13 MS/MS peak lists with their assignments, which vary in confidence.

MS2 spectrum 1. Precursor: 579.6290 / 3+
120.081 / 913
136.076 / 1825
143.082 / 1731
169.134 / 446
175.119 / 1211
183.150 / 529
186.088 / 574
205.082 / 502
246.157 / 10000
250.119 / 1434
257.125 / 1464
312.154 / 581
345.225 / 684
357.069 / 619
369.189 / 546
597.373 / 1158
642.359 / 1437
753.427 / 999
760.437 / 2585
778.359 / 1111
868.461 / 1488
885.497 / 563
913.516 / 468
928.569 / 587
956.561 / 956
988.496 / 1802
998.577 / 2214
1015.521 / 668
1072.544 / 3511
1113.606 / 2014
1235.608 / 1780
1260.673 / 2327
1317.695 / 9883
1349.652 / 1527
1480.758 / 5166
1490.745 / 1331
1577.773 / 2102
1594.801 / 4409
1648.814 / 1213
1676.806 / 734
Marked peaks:
m/z 175.119: y1 +R
m/z 246.157: y2 +A
m/z 642.359: y6
m/z 885.497: y8 +SR
m/z 998.577: y9 +I
m/z 1113.606: y10 +D
m/z 1260.673: y11 +F
m/z 1317.695: y12 +G
m/z 1480.758: y13 +Y
m/z 1594.801: y14 +N
m/z 143.082: b2 +AA
m/z 257.125: b3 +N
m/z 868.461: y8-NH3
m/z 1577.773: y14-NH3
m/z 1648.814: y15-NH3
m/z 186.088: int. AN
m/z 120.081: immonium F
m/z 136.076: immonium Y
Putative peptide: AANYGFDISRPAIDAR [high]

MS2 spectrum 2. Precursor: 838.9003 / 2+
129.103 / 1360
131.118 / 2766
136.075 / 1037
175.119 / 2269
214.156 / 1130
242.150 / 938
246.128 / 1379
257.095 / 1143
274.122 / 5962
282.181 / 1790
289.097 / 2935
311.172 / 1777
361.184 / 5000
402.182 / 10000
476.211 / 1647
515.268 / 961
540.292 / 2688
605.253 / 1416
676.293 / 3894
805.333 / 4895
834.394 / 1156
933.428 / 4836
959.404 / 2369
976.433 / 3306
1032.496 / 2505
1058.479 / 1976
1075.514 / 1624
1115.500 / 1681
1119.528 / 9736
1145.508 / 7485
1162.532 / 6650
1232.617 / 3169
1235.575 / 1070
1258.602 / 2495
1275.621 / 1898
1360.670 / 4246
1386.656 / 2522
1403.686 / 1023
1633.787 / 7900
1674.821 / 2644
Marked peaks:
m/z 175.119: y1 +R
m/z 361.184: y3 +GE
m/z 476.211: y4 +D
m/z 605.253: y5 +E
m/z 676.293: y6 +A
m/z 805.333: y7 +E
m/z 976.433: y8 +K[+43.0058]
m/z 1075.514: y9 +V
m/z 1162.532: y10 +S
m/z 1275.621: y11 +I
m/z 1403.686: y12 +Q
m/z 274.122: b2 +LC[+57.0215]
m/z 402.182: b3 +Q
m/z 515.268: b4 +I
m/z 959.404: y8-NH3
m/z 1058.479: y9-NH3
m/z 1145.508: y10-NH3
m/z 1258.602: y11-NH3
m/z 1386.656: y12-NH3
m/z 246.128: a2
m/z 214.156: int. QI-CO
m/z 242.150: int. QI
m/z 289.097: int. C[+57.0215]Q
Putative peptide: LC[+57.0215]QISVK[+43.0058]EAEDGER [fairly high]

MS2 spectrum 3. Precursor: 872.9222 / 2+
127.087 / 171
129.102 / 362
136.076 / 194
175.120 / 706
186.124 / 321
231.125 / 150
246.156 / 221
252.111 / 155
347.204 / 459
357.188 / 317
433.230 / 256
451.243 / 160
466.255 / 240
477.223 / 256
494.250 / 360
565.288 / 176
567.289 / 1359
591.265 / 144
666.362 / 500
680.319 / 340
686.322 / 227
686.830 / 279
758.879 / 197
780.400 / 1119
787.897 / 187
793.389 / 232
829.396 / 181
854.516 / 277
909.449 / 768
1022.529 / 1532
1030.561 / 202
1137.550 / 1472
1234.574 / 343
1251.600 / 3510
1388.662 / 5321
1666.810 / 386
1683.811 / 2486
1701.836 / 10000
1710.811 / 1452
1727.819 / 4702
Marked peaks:
m/z 175.120: y1 +R
m/z 246.156: y2 +A
m/z 347.204: y3 +T
m/z 567.289: y5 +GY
m/z 666.362: y6 +V
m/z 780.400: y7 +N
m/z 909.449: y8 +E
m/z 1022.529: y9 +L
m/z 1137.550: y10 +D
m/z 1251.600: y11 +N
m/z 1388.662: y12 +H
m/z 758.879: y13 2+ +K
m/z 357.188: b4
m/z 494.250: b5 +H
m/z 1234.574: y11-NH3
m/z 686.322: y12-NH3 2+
m/z 477.223: b5-NH3
m/z 591.265: b6-NH3
m/z 466.255: a5
m/z 186.124: int. GK
m/z 252.111: int. HN
m/z 136.076: immonium Y
Putative peptide: [+43.0058]-AGGKHNDLENVGYTAR [medium]; alternatively AGGK[+43.0058]HNDLENVGYTAR [very low]

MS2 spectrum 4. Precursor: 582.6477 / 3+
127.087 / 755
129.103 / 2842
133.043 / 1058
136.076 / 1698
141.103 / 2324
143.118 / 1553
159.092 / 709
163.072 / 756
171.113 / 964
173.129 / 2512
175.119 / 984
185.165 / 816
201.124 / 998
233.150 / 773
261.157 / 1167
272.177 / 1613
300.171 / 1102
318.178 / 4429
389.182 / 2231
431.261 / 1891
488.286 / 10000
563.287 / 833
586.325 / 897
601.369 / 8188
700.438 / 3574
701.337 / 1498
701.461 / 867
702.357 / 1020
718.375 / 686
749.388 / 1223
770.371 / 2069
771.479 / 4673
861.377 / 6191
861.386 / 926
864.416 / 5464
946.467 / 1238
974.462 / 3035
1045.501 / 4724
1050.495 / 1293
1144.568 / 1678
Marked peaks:
m/z 261.157: y3 +GGK
m/z 318.178: y4 +G
m/z 431.261: y5 +I
m/z 488.286: y6 +G
m/z 601.369: y7 +L
m/z 700.438: y8 +V
m/z 771.479: y9 +A
m/z 586.325: b6
m/z 701.337: b7 +D
m/z 861.377: b8 +C[+57.0215]
m/z 974.462: b9 +L
m/z 1045.501: b10 +A
m/z 1144.568: b11 +V
m/z 129.103: y1-H2O
m/z 946.467: a9
m/z 143.118: int. AV-CO
m/z 171.113: int. AV
m/z 133.043: immonium C(cam)
Putative peptide: KLADSADC[+57.0215]LAVLGIGGGK picked at isotope +1 [high]

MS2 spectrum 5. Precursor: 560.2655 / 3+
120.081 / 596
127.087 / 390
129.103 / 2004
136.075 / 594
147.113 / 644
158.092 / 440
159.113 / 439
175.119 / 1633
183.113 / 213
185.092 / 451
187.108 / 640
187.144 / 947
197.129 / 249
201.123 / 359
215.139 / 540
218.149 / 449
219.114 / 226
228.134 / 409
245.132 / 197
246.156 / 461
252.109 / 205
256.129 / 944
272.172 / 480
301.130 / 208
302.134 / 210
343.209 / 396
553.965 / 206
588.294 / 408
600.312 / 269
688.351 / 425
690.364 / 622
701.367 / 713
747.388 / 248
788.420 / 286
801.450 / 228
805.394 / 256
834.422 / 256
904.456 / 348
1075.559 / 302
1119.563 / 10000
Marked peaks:
m/z 175.119: y1 +R
m/z 246.156: y2 +A
m/z 343.209: y3 +P
m/z 600.312: y5 +T[+27.9949]Q
m/z 301.130: b2 +YH
m/z 158.092: y1-NH3
m/z 136.075: immonium Y
Putative peptide: YHYEQSAVTT[+27.9949]QPAR [very low]

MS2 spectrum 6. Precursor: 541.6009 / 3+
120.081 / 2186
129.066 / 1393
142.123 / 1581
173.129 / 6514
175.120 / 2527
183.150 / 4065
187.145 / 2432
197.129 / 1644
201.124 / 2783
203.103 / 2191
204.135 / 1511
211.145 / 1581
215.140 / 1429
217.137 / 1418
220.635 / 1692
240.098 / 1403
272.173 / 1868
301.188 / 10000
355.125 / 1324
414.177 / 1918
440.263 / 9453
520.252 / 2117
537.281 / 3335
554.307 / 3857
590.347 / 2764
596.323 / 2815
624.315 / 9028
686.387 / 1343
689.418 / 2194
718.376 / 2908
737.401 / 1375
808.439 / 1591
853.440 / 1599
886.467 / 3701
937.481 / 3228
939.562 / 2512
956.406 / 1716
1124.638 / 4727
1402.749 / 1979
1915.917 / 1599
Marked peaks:
m/z 175.120: y1 +R
m/z 272.173: y2 +P
m/z 440.263: y4 +PA
m/z 220.635: y4 2+
m/z 554.307: y5 +N
m/z 201.124: b2 +SL
m/z 956.406: b9
m/z 537.281: y5-NH3
m/z 173.129: a2
m/z 120.081: immonium F
Putative peptide: SLGQFNLDGINPAPR, carrying an aluminium ion in place of three protons (+23.958 Da) at an undetermined site [low]

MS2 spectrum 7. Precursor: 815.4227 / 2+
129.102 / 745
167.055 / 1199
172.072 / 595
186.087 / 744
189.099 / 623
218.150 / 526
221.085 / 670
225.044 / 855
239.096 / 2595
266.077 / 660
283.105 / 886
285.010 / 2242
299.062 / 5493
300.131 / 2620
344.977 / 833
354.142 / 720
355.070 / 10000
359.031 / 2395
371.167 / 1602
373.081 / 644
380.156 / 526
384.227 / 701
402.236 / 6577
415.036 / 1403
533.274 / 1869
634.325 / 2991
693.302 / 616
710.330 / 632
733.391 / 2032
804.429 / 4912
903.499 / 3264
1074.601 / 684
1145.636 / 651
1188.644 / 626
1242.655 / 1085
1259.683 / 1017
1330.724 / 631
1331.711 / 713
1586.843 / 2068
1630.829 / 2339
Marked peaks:
m/z 218.150: y2 +AK
m/z 402.236: y4 +PS
m/z 533.274: y5 +M
m/z 634.325: y6 +T
m/z 733.391: y7 +V
m/z 804.429: y8 +A
m/z 903.499: y9 +V
m/z 1074.601: y10 +K[+43.0058]
m/z 1188.644: y11 +N
m/z 1259.683: y12 +A
m/z 1330.724: y13 +A
m/z 172.072: b2 +NG
m/z 300.131: b3 +Q
m/z 371.167: b4 +A
m/z 129.102: y1-H2O
m/z 384.227: y4-H2O
m/z 1242.655: y12-NH3
m/z 283.105: b3-NH3
m/z 354.142: b4-NH3
m/z 710.330: b7-NH3
m/z 186.087: int. GQ
Putative peptide: NGQAANK[+43.0058]VAVTMPSAK [fairly high]

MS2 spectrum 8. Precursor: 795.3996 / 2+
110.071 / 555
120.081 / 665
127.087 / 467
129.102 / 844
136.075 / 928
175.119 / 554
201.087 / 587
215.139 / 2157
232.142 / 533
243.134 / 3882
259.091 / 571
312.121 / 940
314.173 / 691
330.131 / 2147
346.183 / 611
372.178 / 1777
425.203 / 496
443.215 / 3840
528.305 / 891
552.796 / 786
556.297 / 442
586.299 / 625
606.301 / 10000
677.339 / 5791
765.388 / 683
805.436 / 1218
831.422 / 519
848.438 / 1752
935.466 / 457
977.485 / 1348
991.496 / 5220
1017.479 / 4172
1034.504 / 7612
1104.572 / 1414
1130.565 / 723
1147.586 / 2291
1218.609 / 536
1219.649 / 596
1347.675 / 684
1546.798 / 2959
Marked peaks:
m/z 175.119: y1 +R
m/z 232.142: y2 +G
m/z 346.183: y3 +N
m/z 606.301: y5 +PY
m/z 677.339: y6 +A
m/z 848.438: y7 +K[+43.0058]
m/z 977.485: y8 +E
m/z 1034.504: y9 +G
m/z 1147.586: y10 +L
m/z 1347.675: y12 +EA
m/z 243.134: b2 +IE
m/z 372.178: b3 +E
m/z 443.215: b4 +A
m/z 556.297: b5 +L
m/z 831.422: y7-NH3
m/z 1017.479: y9-NH3
m/z 1130.565: y10-NH3
m/z 425.203: b4-H2O
m/z 215.139: a2
m/z 528.305: a5
m/z 201.087: int. EA
m/z 259.091: int. EE
m/z 312.121: int. EEA-H2O
m/z 314.173: int. EAL
m/z 330.131: int. EEA
m/z 136.075: immonium Y
Putative peptide: IEEALGEK[+43.0058]APYNGR [fairly high]

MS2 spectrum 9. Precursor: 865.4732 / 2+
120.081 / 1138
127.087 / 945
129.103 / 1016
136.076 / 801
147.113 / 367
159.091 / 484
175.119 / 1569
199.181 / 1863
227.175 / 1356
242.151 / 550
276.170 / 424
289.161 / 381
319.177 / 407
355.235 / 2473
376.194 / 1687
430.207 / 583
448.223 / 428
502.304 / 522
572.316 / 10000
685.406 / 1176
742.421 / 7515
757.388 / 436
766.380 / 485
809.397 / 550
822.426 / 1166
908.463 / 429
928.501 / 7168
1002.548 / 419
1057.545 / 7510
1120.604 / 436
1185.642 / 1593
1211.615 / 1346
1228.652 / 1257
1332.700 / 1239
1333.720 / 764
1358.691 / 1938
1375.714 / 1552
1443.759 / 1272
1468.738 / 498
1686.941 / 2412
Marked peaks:
m/z 175.119: y1 +R
m/z 289.161: y2 +N
m/z 376.194: y3 +S
m/z 572.316: y5 +PV
m/z 685.406: y6 +L
m/z 742.421: y7 +G
m/z 928.501: y8 +W
m/z 1057.545: y9 +E
m/z 1228.652: y10 +K[+43.0058]
m/z 1375.714: y11 +F
m/z 227.175: b2 +LL
m/z 355.235: b3 +Q
m/z 502.304: b4 +F
m/z 1211.615: y10-NH3
m/z 1358.691: y11-NH3
m/z 199.181: a2
m/z 242.151: int. LQ
m/z 319.177: int. FK[+43.0058]
m/z 430.207: int. FK[+43.0058]E-H2O
m/z 448.223: int. FK[+43.0058]E
m/z 120.081: immonium F
m/z 159.091: immonium W
Putative peptide: LLQFK[+43.0058]EWGLPVSNR [fairly high]

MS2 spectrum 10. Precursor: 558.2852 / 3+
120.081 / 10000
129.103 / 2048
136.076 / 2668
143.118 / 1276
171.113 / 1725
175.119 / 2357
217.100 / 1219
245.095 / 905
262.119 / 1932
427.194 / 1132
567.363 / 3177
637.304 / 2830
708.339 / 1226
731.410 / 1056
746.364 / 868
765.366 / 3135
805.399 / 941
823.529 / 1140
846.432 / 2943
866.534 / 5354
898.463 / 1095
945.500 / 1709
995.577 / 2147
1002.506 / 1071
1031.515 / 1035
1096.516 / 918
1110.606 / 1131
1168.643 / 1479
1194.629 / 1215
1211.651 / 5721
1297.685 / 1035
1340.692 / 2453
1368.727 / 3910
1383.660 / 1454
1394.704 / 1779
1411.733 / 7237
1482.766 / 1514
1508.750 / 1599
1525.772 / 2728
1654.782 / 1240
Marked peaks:
m/z 175.119: y1 +R
m/z 866.534: y7
m/z 995.577: y8 +E
m/z 1110.606: y9 +D
m/z 1211.651: y10 +T
m/z 1340.692: y11 +E
m/z 1411.733: y12 +A
m/z 1525.772: y13 +N
m/z 262.119: b2 +FN
m/z 1194.629: y10-NH3
m/z 1394.704: y12-NH3
m/z 1508.750: y13-NH3
m/z 245.095: b2-NH3
m/z 143.118: int. GL-CO
m/z 171.113: int. GL
m/z 120.081: immonium F
Putative peptide: FNAETDEPRPGLK[+43.0058]R [medium]

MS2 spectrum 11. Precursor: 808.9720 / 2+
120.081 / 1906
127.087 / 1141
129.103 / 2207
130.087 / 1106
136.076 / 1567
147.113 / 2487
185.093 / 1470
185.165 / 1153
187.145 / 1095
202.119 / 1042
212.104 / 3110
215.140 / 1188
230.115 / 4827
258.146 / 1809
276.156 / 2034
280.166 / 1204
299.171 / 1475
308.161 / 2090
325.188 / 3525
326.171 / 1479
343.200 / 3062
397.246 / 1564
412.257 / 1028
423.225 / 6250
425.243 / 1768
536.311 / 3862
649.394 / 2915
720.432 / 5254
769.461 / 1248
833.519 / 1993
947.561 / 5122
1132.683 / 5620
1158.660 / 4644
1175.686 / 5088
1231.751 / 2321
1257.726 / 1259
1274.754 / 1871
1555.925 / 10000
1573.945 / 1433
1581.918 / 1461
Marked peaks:
m/z 147.113: y1 +K
m/z 276.156: y2 +E
m/z 423.225: y3 +F
m/z 536.311: y4 +I
m/z 649.394: y5 +L
m/z 720.432: y6 +A
m/z 833.519: y7 +I
m/z 947.561: y8 +N
m/z 1175.686: y10 +GK[+43.0058]
m/z 1274.754: y11 +V
m/z 230.115: b2 +QT
m/z 343.200: b3 +L
m/z 129.103: y1-H2O
m/z 130.087: y1-NH3
m/z 258.146: y2-H2O
m/z 1158.660: y10-NH3
m/z 1257.726: y11-NH3
m/z 212.104: b2-H2O
m/z 325.188: b3-H2O
m/z 326.171: b3-NH3
m/z 425.243: b4-NH3
m/z 202.119: a2
m/z 187.145: int. TL-CO
m/z 215.140: int. TL
m/z 299.171: int. NIA
m/z 412.257: int. NIAL
m/z 120.081: immonium F
Putative peptide: QTLVGK[+43.0058]NIALIFEK [fairly high]

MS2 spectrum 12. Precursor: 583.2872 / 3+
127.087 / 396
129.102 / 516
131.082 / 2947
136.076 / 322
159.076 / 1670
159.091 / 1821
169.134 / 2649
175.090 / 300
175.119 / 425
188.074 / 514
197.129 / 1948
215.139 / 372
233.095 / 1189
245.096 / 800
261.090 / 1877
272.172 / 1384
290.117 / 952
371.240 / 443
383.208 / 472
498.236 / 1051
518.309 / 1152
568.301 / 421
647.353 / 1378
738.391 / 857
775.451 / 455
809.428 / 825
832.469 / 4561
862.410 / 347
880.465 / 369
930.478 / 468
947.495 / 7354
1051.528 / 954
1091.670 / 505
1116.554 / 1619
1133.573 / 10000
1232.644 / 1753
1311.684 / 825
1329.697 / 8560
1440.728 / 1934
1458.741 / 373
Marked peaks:
m/z 175.119: y1 +R
m/z 272.172: y2 +P
m/z 371.240: y3 +V
m/z 518.309: y4 +F
m/z 647.353: y5 +E
m/z 775.451: y6 +K
m/z 832.469: y7 +G
m/z 947.495: y8 +N[+0.9840]
m/z 1133.573: y9 +W
m/z 1232.644: y10 +V
m/z 1329.697: y11 +P
m/z 1458.741: y12 +E
m/z 159.076: b2 +SA
m/z 290.117: b3 +M
m/z 930.478: y8-NH3
m/z 1116.554: y9-NH3
m/z 1311.684: y11-H2O
m/z 1440.728: y12-H2O
m/z 131.082: a2
m/z 169.134: int. PV-CO
m/z 197.129: int. PV
m/z 233.095: int. ME-CO
m/z 261.090: int. ME
m/z 383.208: int. PVW
m/z 498.236: int. PVWN[+0.9840]
m/z 159.091: immonium W
Putative peptide: SAMEPVWN[+0.9840]GKEFVPR [high]

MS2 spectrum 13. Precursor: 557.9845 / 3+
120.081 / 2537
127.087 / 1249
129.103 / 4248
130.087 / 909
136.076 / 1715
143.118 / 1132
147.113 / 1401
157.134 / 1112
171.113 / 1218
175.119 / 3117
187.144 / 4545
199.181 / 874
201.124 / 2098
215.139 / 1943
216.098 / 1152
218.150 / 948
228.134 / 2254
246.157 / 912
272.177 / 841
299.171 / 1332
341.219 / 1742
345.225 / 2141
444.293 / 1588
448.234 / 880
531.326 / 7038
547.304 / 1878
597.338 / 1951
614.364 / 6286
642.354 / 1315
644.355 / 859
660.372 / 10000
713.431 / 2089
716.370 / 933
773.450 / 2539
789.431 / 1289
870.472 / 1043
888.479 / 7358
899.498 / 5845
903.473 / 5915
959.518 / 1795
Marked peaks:
m/z 175.119: y1 +R
m/z 246.157: y2 +A
m/z 345.225: y3 +V
m/z 444.293: y4 +V
m/z 531.326: y5 +S
m/z 660.372: y6 +E
m/z 773.450: y7 +I
m/z 888.479: y8 +D
m/z 959.518: y9 +A
m/z 614.364: b5
m/z 713.431: b6 +V
m/z 899.498: b8 +AD
m/z 642.354: y6-H2O
m/z 870.472: y8-H2O
m/z 597.338: b5-NH3
m/z 299.171: b5-NH3 2+
m/z 143.118: int. VA-CO
m/z 171.113: int. VA
m/z 201.124: int. TV
Putative peptide: KK[+43.0058]TVNVADIESVVAR [medium]; alternatively K[+43.0058]KTVNVADIESVVAR [very low]

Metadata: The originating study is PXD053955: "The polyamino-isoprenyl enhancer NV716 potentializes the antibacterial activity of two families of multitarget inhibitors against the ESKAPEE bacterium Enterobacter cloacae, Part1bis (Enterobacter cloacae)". organism=Enterobacter cloacae. The peptides result from digestion with trypsin. The data come from Q Exactive Plus. Fragment peaks have been charge-reduced to 1+ wherever their charge could be determined.